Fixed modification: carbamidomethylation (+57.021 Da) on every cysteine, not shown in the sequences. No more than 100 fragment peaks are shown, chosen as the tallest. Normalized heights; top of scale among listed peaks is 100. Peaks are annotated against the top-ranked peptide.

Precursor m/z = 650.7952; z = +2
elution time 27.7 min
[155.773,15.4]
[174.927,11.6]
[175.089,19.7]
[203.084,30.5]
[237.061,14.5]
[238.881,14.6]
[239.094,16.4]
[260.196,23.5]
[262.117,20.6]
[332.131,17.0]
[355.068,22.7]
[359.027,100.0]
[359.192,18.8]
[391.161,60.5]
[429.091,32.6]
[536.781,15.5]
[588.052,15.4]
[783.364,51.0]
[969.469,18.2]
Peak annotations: 359.192 [y3]; 783.364 [y7]; 969.469 [y9]; 203.084 [b2]; 332.131 [b3]; 175.089 [a2]
Proposed sequence: MAESVTEGHPDK
Conf.: good, 90%
PTMs: none
Monoisotopic mass: 1299.5765 Da
Error: -0.5 ppm
Backbone bonds with an ion: 4 of 11
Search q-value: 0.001
Protein: S-adenosylmethionine synthase (metK, O67222)
Protein positions: 6-17
Protein's organism: Aquifex aeolicus
Measured neutral mass: 1299.576 Da
Order not shown by the fragments: M1-A2, S4-V5, T6-H9, P10-K12

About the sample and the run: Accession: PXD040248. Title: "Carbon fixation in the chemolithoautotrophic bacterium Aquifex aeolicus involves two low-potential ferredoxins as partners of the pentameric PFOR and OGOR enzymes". Material from Aquifex aeolicus was analysed. Recorded for this sample: strain: VF5; material: cells; medium: SME mineral medium with thiosulfate under H2/CO2; time: late exponential phase; extract: total protein extract (5% SDS), S-Trap digestion. The proteins were cleaved with trypsin. The mass spectrometer used was Q Exactive, with HCD as the fragmentation method.